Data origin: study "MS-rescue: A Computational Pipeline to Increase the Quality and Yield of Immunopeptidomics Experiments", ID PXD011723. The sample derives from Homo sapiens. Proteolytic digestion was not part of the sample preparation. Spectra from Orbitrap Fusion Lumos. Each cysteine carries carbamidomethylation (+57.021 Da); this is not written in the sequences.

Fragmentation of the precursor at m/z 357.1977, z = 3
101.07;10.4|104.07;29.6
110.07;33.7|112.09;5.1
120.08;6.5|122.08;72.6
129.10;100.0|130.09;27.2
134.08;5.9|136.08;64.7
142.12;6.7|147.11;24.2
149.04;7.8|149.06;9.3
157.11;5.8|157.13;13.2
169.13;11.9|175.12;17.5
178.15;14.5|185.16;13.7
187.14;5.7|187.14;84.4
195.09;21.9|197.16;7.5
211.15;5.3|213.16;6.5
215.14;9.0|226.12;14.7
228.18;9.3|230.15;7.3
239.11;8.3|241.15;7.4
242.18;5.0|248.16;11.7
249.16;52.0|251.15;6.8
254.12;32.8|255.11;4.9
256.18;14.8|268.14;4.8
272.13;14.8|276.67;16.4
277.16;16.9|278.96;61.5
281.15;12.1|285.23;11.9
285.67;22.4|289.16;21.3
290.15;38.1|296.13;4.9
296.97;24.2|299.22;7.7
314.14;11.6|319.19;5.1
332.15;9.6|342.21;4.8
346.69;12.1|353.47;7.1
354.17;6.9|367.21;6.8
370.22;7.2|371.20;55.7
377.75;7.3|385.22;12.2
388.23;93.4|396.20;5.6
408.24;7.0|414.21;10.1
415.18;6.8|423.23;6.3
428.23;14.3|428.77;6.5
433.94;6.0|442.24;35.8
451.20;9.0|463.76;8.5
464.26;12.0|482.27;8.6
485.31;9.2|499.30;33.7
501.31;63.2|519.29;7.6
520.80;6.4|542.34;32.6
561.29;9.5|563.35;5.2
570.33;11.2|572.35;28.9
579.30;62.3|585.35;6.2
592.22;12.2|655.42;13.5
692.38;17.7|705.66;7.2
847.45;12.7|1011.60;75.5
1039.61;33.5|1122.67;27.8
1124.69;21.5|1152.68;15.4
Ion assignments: {"147.11": "y(1) +K", "248.16": "y(2) +T", "385.22": "y(3) +H", "442.24": "y(4) +G", "579.30": "y(5) +H", "290.15": "y(5)++", "692.38": "y(6) +I", "346.69": "y(6)++", "428.23": "y(7)++ +Y", "215.14": "b(2) +TL", "129.10": "y(1)-H2O", "130.09": "y(1)-NH3", "230.15": "y(2)-H2O", "367.21": "y(3)-H2O", "561.29": "y(5)-H2O", "281.15": "y(5)-H2O++", "187.14": "a(2)", "296.13": "internal-GHT", "332.15": "internal-HGH", "414.21": "internal-YIH", "110.07": "imm H", "136.08": "imm Y"}
Best hit: TLYIHGHTK
Estimated confidence: 99%
Modifications: none; Molecular formula: C49H76N14O13; Theoretical neutral mass: 1068.5716 Da; Matched intensity: 31%; Backbone bonds with an ion: 7 of 8; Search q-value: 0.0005; Protein match: Arf-GAP with Rho-GAP domain, ANK repeat and PH domain-containing protein 2 (ARAP2, Q8WZ64); Protein's organism: Homo sapiens; Residues whose order the peaks leave open: T1-L2